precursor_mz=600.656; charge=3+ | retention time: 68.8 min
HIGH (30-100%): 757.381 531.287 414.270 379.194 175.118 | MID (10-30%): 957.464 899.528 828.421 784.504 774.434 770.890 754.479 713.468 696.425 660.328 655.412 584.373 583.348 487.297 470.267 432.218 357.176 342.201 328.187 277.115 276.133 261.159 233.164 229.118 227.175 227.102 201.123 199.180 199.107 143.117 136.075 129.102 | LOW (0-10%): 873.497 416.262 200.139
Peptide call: ILQDLLFEAPEVQER [secure]
Matched intensity: 60%
Bonds covered: 10 of 14
Observed mass: 1798.946 Da
Labelled peaks:
175.118,y1 +R
432.218,y3 +QE
531.287,y4 +V
660.328,y5 +E
757.381,y6 +P
379.194,y6^2+
828.421,y7 +A
957.464,y8 +E
227.175,b2 +IL
583.348,b5 +QDL
696.425,b6 +L
199.180,a2
199.107,int. PE-CO
201.123,int. DL-CO
227.102,int. PE
229.118,int. DL
233.164,int. LF-CO
261.159,int. LF
277.115,int. FE
342.201,int. DLL
357.176,int. LQD
Probable second peptide in the scan: STIDALIAAGLR (2+), giving y4 416.262, y5 487.297, y7 713.468, y8 784.504, y9 899.528

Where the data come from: Derived from Moorella thermoacetica ATCC 39073. Sample conditions: strain: ATCC 39073; material: spores; treatment: sporulation at 55 °C; medium: meat liver agar; extract: total spore protein extract. The proteins had been digested by trypsin. Tandem mass spectra were obtained on Exactive Plus by means of HCD fragmentation.